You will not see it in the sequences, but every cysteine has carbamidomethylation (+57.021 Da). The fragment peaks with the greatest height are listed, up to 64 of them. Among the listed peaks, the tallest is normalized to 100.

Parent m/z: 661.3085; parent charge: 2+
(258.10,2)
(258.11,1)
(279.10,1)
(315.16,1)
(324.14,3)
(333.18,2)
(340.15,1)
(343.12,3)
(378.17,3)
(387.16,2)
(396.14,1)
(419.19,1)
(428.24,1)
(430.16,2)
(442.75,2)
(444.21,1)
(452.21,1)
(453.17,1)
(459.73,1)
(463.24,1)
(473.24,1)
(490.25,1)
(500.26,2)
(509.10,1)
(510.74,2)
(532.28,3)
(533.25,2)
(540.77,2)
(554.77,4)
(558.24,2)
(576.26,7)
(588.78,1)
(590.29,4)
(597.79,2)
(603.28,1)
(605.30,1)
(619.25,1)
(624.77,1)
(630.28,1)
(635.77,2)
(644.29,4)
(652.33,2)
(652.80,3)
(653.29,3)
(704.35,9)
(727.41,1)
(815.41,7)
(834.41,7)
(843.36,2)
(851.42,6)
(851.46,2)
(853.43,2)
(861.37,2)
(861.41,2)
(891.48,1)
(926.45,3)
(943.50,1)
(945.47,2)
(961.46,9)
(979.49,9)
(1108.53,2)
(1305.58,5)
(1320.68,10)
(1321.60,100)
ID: [+27.9949]-NAEQFKDQADK [strong]
Elemental formula: C55H84N16O22
Calculated mass: 1320.5946 Da
Share of listed intensity explained: 65%
Backbone bonds with an ion: 8 of 10
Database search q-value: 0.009
Taxon: Mus musculus
Measured neutral mass: 1320.602 Da
Order not fixed by the main ion series: A9-K11
What each peak is: y3+ 333.18, b3+ 343.12, y4-NH3+ 444.21, b4-H2O+ 453.17, y8++ 490.25, y9++ 554.77, y5-H2O+ 558.24, y5+ 576.26, y10++ 590.29, precursor-NH3++ 652.80, y6+ 704.35, y7-NH3+ 834.41, b7-H2O+ 843.36, y7+ 851.42, b7+ 861.37, y8-H2O+ 961.46, y8+ 979.49, y9+ 1108.53, precursor+ 1321.60

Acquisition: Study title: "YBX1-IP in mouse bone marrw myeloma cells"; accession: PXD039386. The sample was sourced from Mus musculus. Protein digestion was performed with trypsin. Peptides were fragmented with CID and the spectra were recorded on Q Exactive HF.